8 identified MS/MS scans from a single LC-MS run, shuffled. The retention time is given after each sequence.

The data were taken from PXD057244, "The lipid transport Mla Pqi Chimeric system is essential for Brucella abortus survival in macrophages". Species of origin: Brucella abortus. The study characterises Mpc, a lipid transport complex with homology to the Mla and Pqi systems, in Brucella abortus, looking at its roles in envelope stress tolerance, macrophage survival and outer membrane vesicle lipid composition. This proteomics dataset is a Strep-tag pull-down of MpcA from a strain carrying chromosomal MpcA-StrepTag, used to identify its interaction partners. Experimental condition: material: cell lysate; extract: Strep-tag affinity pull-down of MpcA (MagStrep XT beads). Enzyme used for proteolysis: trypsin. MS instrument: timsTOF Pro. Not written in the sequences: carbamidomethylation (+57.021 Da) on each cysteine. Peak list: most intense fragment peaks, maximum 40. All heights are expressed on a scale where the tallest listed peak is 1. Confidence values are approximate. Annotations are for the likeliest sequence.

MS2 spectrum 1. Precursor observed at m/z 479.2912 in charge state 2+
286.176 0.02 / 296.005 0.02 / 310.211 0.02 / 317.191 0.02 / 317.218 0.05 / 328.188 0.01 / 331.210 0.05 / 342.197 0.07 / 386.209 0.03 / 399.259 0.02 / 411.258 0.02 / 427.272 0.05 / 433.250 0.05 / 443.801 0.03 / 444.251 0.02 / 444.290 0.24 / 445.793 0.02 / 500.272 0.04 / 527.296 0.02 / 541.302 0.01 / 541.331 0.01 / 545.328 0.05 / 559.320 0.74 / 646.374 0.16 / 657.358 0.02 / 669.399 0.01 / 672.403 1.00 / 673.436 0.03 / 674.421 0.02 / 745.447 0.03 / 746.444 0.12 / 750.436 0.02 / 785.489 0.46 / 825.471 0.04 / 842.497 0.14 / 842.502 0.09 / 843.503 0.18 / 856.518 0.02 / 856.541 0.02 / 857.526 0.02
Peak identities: 286.176 = b3; 328.188 = y6-NH3(2+); 331.210 = y3; 399.259 = b4; 427.272 = y4-NH3; 444.290 = y4; 541.302 = y5-H2O; 559.320 = y5; 672.403 = y6; 785.489 = y7; 856.518 = y8
Top hit: TAIIDIVGR
ID confidence: 99%
Probable second peptide in the scan: LPVTLDGLK (2+, m/z 478.30): 310.211 = b3; 317.218 = y3; 411.258 = b4; 545.328 = y5; 646.374 = y6; 745.447 = y7; 842.497 = y8
Recorded at 35.9 min

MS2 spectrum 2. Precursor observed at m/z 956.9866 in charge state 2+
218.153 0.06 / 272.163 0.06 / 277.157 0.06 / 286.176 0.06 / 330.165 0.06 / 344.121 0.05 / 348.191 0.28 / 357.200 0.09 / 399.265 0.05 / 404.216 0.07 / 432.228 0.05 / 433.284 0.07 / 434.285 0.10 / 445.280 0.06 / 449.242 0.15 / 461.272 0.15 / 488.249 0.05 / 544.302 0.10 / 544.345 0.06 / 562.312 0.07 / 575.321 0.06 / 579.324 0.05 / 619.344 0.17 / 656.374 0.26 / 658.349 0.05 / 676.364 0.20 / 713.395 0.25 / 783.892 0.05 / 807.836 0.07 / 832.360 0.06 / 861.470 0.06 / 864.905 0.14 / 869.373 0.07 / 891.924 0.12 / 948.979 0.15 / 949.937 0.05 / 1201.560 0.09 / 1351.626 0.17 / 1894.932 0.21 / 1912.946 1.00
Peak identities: 218.153 = y2; 272.163 = int. LTG; 348.191 = b3; 445.280 = y5; 449.242 = int. AYLT; 461.272 = b4; 619.344 = b6; 656.374 = y7; 658.349 = b7-H2O; 676.364 = b7; 713.395 = y8; 864.905 = y17(2+); 891.924 = y18-NH3(2+); 1351.626 = y14; 1912.946 = precursor
Top hit: IAYLTGGDDFFGPNLGGAK
ID confidence: 90%
Recorded at 46.7 min

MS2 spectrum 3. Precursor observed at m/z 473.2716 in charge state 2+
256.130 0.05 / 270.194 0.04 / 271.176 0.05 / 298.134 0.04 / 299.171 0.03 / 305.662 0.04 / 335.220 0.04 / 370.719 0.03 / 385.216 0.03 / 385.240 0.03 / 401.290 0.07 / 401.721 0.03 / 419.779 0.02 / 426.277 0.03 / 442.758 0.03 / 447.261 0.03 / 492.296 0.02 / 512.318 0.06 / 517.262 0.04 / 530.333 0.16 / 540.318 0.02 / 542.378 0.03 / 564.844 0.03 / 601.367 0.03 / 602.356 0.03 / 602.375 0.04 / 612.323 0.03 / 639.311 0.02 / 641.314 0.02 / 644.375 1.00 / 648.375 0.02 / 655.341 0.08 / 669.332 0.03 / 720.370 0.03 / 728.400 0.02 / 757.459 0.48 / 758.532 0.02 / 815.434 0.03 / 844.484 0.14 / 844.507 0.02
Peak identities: 270.194 = y2-H2O; 271.176 = y2-NH3; 370.719 = y6-NH3(2+); 401.290 = y3; 512.318 = y4-H2O; 530.333 = y4; 641.314 = b6-NH3; 644.375 = y5; 757.459 = y6; 844.484 = y7
Top hit: TSINELLR
ID confidence: 99%
Recorded at 32.9 min

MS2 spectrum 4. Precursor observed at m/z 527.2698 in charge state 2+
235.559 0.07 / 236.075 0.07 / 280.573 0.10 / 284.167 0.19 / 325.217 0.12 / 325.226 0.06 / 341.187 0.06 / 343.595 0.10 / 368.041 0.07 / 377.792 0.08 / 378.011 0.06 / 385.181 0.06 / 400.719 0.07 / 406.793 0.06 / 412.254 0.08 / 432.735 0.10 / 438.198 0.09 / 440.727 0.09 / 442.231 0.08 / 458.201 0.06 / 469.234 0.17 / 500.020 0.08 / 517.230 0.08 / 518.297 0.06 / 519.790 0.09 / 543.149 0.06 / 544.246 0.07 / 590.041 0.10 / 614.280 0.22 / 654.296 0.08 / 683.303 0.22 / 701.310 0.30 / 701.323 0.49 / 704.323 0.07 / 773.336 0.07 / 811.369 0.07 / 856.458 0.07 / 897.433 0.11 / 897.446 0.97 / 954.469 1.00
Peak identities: 284.167 = y2; 614.280 = int. PVSNTD; 683.303 = y6-H2O; 701.323 = y6; 897.446 = y8; 954.469 = y9
Top hit: VGPVSNTDHK
ID confidence: 99%
Recorded at 2.2 min

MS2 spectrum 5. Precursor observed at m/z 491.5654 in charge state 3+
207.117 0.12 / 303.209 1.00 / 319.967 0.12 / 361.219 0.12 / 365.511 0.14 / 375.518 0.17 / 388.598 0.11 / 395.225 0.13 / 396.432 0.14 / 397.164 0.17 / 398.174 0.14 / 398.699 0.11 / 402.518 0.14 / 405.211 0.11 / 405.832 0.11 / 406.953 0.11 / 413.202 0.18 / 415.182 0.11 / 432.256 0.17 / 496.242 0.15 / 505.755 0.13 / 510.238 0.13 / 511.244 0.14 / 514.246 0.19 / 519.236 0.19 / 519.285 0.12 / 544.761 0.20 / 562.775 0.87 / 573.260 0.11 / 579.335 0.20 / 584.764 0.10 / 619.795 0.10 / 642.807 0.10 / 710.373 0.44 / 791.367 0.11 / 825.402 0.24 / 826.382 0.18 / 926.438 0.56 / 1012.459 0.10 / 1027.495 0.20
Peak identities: 207.117 = a2; 303.209 = y2; 375.518 = y9(3+); 413.202 = y6(2+); 415.182 = int. PTTD; 432.256 = y3; 514.246 = y8(2+); 562.775 = y9(2+); 579.335 = y4; 619.795 = y10(2+); 710.373 = y5; 825.402 = y6; 926.438 = y7; 1027.495 = y8
Top hit: YANPTTDMFEKR
ID confidence: 99%
Recorded at 25.3 min

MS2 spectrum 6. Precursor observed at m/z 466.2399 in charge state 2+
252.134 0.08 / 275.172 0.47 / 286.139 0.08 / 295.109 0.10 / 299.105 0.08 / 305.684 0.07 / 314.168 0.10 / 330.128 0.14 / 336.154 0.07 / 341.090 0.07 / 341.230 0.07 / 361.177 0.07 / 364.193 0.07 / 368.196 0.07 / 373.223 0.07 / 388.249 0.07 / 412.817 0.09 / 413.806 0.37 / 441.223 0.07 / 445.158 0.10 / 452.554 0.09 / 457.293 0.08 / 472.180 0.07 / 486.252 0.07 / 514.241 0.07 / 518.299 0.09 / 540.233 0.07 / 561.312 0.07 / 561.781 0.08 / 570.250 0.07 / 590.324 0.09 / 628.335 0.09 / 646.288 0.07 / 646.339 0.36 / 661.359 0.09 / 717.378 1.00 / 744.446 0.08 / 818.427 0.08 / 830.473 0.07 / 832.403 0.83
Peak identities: 275.172 = y3; 286.139 = b3; 314.168 = int. ELA; 330.128 = int. AEE; 445.158 = int. DAEE; 628.335 = y6-H2O; 646.339 = y6; 717.378 = y7; 832.403 = y8
Top hit: VDAEELAGK
ID confidence: 99%
Recorded at 17.6 min

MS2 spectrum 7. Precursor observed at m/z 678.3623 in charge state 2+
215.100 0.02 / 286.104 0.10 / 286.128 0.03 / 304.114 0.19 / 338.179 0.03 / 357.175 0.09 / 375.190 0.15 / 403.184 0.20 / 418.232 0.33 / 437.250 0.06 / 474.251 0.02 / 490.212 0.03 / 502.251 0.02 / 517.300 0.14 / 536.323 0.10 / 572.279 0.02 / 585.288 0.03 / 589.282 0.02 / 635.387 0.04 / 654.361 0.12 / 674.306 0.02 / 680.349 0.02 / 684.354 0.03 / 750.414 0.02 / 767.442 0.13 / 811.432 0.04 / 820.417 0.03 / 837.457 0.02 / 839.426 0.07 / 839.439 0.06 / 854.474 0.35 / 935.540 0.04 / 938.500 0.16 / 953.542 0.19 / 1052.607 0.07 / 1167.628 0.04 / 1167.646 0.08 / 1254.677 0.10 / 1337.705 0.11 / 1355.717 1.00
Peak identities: 286.104 = b3-H2O; 304.114 = b3; 375.190 = a4; 403.184 = b4; 418.232 = y4; 437.250 = int. VSLH; 502.251 = b5; 517.300 = y5; 589.282 = b6; 654.361 = y6; 684.354 = b7-H2O; 750.414 = y7-NH3; 767.442 = y7; 811.432 = a8; 837.457 = y8-NH3; 839.426 = b8; 854.474 = y8; 935.540 = y9-H2O; 938.500 = b9; 953.542 = y9; 1052.607 = y10; 1167.628 = y11; 1254.677 = y12; 1355.717 = precursor
Top hit: TSDVVSLHVPSSK
ID confidence: 99%
Recorded at 25.1 min

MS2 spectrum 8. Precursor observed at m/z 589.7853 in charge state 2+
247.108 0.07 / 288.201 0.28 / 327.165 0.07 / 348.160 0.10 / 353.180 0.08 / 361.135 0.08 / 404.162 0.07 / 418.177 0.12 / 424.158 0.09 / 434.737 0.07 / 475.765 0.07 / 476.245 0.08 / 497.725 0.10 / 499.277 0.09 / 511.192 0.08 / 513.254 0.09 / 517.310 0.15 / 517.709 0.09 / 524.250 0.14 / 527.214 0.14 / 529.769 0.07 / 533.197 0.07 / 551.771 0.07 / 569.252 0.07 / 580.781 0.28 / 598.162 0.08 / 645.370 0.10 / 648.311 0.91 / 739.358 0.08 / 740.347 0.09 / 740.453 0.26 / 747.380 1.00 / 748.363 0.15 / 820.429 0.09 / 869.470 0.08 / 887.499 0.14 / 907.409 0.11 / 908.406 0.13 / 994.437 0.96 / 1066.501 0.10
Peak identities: 288.201 = y2; 418.177 = int. ASCV; 497.725 = y9(2+); 513.254 = b5-H2O; 580.781 = precursor-H2O(2+); 648.311 = y6; 747.380 = y7; 907.409 = y8; 994.437 = y9
Top hit: IASCVGGMDIR
ID confidence: 99%
Recorded at 25.9 min